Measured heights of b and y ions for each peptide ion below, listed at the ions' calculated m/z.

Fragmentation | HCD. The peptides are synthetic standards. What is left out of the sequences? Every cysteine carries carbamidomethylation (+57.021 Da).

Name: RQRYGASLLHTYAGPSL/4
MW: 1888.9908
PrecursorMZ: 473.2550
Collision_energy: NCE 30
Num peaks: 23
110.071 17 H immonium
132.102 56 y1
219.134 2 y2
221.138 1 b3++
316.187 2 y3
366.699 1 b6++
394.888 36 b10+++
410.215 2 b7++
428.570 82 b11+++
444.245 1 y5
466.757 7 b8++
482.925 26 b12+++
506.604 46 b13+++
523.299 46 b9++
525.611 100 b14+++
557.962 5 b15+++
586.973 8 b16+++
591.828 32 b10++
604.331 1 b4
642.352 19 b11++
723.884 14 b12++
759.402 13 b13++
787.913 27 b14++

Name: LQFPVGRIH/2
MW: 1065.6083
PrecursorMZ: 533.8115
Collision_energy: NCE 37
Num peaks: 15
156.077 32 y1
242.150 59 b2
269.161 3 y2
291.180 1 y5++
339.706 23 y6++
389.218 4 b3
399.735 1 b7++
413.240 4 y7++
425.262 1 y3
482.283 17 y4
581.352 16 y5
678.405 100 y6
798.462 2 b7
825.473 50 y7
953.532 1 y8

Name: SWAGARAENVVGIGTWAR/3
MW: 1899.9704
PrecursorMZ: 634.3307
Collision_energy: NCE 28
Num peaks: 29
175.119 4 y1
246.156 2 y2
274.119 31 b2
345.156 5 b3
352.198 2 y6++
415.201 2 b8++
430.243 2 y8++
432.235 4 y3
472.223 15 b9++
521.757 14 b10++
533.283 8 y4
571.291 1 b11++
590.305 52 y5
599.802 3 b12++
629.315 3 b6
700.353 1 b7
703.389 12 y6
750.408 3 y14++
760.410 100 y7
778.918 28 y15++
814.437 88 y16++
829.395 5 b8
859.478 31 y8
943.438 27 b9
958.547 2 y9
1042.506 34 b10
1072.590 2 y10
1141.575 5 b11
1198.596 11 b12

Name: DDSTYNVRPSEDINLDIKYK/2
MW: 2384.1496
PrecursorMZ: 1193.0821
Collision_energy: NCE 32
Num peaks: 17
310.176 98 y2
438.271 89 y3
551.355 100 y4
666.382 30 y5
746.831 17 b13++
917.908 17 b16++
951.417 55 b8
1078.055 69 y18++
1120.029 54 b19++
1135.569 35 y19++
1264.544 30 b11
1379.571 75 b12
1434.747 22 y12
1492.655 24 b13
1606.698 19 b14
1719.782 26 b15
1834.809 91 b16

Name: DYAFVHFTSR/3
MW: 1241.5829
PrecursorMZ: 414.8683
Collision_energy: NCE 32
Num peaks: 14
175.119 20 y1
262.151 5 y2
279.098 9 b2
324.167 100 y5++
350.135 2 b3
363.199 24 y3
373.701 23 y6++
447.235 16 y7++
482.754 25 y8++
491.227 1 b8++
510.267 76 y4
647.326 73 y5
746.394 28 y6
893.463 3 y7

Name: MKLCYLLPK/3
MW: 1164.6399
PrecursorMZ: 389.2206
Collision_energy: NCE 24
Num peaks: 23
122.586 1 y2++
147.113 17 y1
179.128 3 y3++
235.670 2 y4++
244.166 100 y2
260.143 3 b2
267.132 1 b4++
317.202 1 y5++
348.664 4 b5++
357.250 53 y3
373.227 23 b3
397.217 3 y6++
405.206 2 b6++
453.760 3 y7++
470.334 26 y4
517.807 76 y8++
533.257 10 b4
633.397 12 y5
696.321 19 b5
793.428 10 y6
809.405 13 b6
906.512 6 y7
922.489 1 b7

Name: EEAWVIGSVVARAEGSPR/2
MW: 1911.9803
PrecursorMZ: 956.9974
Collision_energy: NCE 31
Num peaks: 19
175.119 25 y1
259.092 7 b2
272.172 18 y2
330.130 35 b3
416.225 94 y4
516.209 34 b4
593.320 5 y12++
615.277 31 b5
616.305 20 y6
649.862 7 y13++
728.361 16 b6
792.436 14 y15++
827.955 100 y16++
892.476 50 y17++
942.512 46 y9
1185.633 7 y12
1297.690 6 b12
1298.718 16 y13
1497.770 29 b14

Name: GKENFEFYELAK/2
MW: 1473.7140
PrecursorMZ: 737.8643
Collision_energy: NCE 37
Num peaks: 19
147.113 74 y1
186.124 100 b2
218.150 86 y2
315.166 55 b3
331.234 55 y3
429.209 10 b4
460.277 40 y4
576.278 9 b5
623.340 37 y5
705.320 10 b6
709.354 3 y11++
770.408 39 y6
852.389 17 b7
899.451 25 y7
1015.452 10 b8
1046.519 18 y8
1144.495 10 b9
1160.562 12 y9
1289.605 11 y10

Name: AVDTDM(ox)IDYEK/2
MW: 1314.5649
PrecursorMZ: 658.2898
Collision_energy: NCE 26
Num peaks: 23
147.113 6 y1
171.113 43 b2
276.155 6 y2
286.140 15 b3
387.187 5 b4
407.686 1 y6++
439.219 11 y3
465.200 3 y7++
502.214 2 b5
515.724 4 y8++
554.246 15 y4
573.237 12 y9++
622.771 7 y10++
667.330 10 y5
762.334 2 b7
814.365 10 y6
877.361 2 b8
929.392 22 y7
1030.440 28 y8
1040.424 2 b9
1145.467 100 y9
1169.467 1 b10
1244.535 1 y10

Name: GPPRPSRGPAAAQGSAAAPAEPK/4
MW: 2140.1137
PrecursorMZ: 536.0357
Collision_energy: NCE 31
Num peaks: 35
147.113 8 y1
155.081 3 b2
187.108 1 y3++
244.166 50 y2
271.153 44 y5++
306.671 8 y6++
342.190 1 y7++
348.861 1 b11+++
372.540 3 b12+++
373.208 5 y3
374.714 1 b7++
408.235 1 b4
415.227 8 b13+++
434.234 6 b14+++
444.245 8 y4
463.244 4 b15+++
486.924 2 b16+++
487.270 3 b10++
510.603 1 b17+++
522.789 19 b11++
541.298 100 y5
558.307 45 b12++
612.335 29 y6
622.336 23 b13++
650.847 33 b14++
683.372 28 y7
694.363 31 b15++
695.371 9 y22+++
729.882 59 b16++
754.409 12 y8
765.400 36 b17++
800.919 10 b18++
841.441 2 y9
884.964 1 b20++
898.463 4 y10

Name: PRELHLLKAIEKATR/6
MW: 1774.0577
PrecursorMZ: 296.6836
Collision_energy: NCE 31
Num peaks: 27
127.584 5 b2++
175.119 54 y1
192.106 3 b3++
211.787 6 b5+++
238.153 5 y4++
254.161 25 b2
276.167 65 y2
302.674 3 y5++
317.177 61 b5++
347.204 100 y3
353.554 7 b9+++
359.216 9 y6++
373.719 29 b6++
383.204 27 b3
394.735 9 y7++
430.261 6 b7++
458.782 13 y8++
475.299 42 y4
496.288 38 b4
515.324 2 y9++
529.827 4 b9++
604.341 40 y5
633.347 49 b5
717.425 12 y6
746.431 7 b6
788.462 18 y7
859.515 5 b7

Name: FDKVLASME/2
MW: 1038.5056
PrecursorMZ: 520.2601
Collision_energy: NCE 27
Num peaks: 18
148.060 100 y1
263.103 9 b2
279.101 57 y2
337.697 1 b6++
366.133 13 y3
381.213 9 b7++
391.198 7 b3
437.170 13 y4
446.733 2 b8++
490.266 16 b4
550.254 4 y5
603.350 23 b5
649.323 2 y6
674.387 28 b6
761.419 65 b7
777.417 17 y7
892.444 37 y8
892.460 37 b8